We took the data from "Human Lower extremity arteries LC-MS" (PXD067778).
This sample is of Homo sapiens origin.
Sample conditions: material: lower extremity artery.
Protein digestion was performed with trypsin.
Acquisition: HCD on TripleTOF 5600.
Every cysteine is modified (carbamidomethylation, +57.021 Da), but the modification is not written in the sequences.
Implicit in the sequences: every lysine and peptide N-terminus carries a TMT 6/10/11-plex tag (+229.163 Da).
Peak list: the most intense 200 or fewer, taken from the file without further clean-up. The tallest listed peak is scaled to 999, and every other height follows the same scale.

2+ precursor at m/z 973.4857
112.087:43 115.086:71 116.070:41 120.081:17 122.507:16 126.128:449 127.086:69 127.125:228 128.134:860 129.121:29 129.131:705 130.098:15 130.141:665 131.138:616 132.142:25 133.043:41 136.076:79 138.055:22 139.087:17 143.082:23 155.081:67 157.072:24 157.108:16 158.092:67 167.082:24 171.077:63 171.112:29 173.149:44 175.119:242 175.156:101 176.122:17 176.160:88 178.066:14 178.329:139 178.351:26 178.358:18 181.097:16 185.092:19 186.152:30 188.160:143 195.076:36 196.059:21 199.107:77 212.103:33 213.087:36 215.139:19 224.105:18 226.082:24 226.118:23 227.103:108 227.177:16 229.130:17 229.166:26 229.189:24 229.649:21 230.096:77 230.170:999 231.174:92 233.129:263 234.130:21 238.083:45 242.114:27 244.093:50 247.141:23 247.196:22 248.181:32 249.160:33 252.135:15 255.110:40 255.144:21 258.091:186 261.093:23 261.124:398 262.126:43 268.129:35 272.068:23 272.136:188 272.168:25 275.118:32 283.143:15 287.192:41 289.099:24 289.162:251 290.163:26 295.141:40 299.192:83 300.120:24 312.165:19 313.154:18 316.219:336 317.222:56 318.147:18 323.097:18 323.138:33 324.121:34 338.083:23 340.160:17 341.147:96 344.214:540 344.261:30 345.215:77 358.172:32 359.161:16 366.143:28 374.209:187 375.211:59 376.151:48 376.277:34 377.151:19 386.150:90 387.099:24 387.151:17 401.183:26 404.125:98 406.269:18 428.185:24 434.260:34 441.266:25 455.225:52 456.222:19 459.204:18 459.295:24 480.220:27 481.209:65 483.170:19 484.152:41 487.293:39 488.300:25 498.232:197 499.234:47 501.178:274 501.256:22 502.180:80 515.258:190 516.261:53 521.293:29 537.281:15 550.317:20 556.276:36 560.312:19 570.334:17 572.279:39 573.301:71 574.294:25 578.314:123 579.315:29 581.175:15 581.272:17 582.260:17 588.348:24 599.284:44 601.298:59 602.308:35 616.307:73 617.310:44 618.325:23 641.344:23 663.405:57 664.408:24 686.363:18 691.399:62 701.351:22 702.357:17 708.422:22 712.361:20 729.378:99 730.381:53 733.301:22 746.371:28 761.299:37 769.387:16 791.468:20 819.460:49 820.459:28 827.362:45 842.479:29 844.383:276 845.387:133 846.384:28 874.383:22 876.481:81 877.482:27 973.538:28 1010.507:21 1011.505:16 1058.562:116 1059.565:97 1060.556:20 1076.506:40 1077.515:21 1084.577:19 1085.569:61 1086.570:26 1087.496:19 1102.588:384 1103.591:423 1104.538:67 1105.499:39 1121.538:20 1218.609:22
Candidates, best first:
- NPCQDPYILTPENR (prob. 0.99)
PTMs: only the fixed ones
Molecular formula: C81[13C]4H133N22[15N]O27S
Calculated monoisotopic mass: 1944.9567 Da
Bond coverage: 9 of 13
Source protein: EGF-containing fibulin-like extracellular matrix protein 1 (EFEMP1, Q12805)
Protein's organism: Homo sapiens
Observed mass: 1944.957 Da
Ion assignments: 230.170 -> tag ion; 128.134 -> reporter; 129.131 -> reporter; 130.141 -> reporter; 131.138 -> reporter; 344.214 -> b1; 126.128 -> reporter; 1103.591 -> y9 iso1; 1102.588 -> y9; 316.219 -> a1; 844.383 -> b5; 501.178 -> internal PCQD; 289.162 -> y2; 175.119 -> y1; 127.125 -> reporter; 498.232 -> y4-NH3; 515.258 -> y4; 272.136 -> y2-NH3; 374.209 -> internal PYI; 845.387 -> b5 iso1; 404.125 -> internal CQD; 341.147 -> internal QDP; 231.174 -> tag ion iso1; 386.150 -> internal PCQ; 502.180 -> internal PCQD iso1; 136.076 -> imm(Y); 345.215 -> b1 iso1; 616.307 -> y5; 573.301 -> a3; 158.092 -> y1-NH3; 1085.569 -> y9-NH3; 601.298 -> b3; 375.211 -> internal PYI iso1; 317.222 -> a1 iso1; 516.261 -> y4 iso1; 376.151 -> internal DPY; 499.234 -> y4-NH3 iso1; 827.362 -> b5-NH3; 617.310 -> y5 iso1; 599.284 -> y5-NH3; 112.087 -> imm(R-NH3); 133.043 -> imm(C(cam)); 487.293 -> internal PYIL; 842.479 -> y7; 846.384 -> b5 iso2; 1086.570 -> y9-NH3 iso1; 290.163 -> y2 iso1; 401.183 -> y3-NH3; 441.266 -> b2; 488.300 -> internal PYIL iso1; 132.142 -> reporter iso1; 712.361 -> y6-NH3; 1084.577 -> y9-H2O; 377.151 -> internal DPY iso1; 176.122 -> y1 iso1; 387.151 -> internal PCQ iso1; 157.108 -> y1-H2O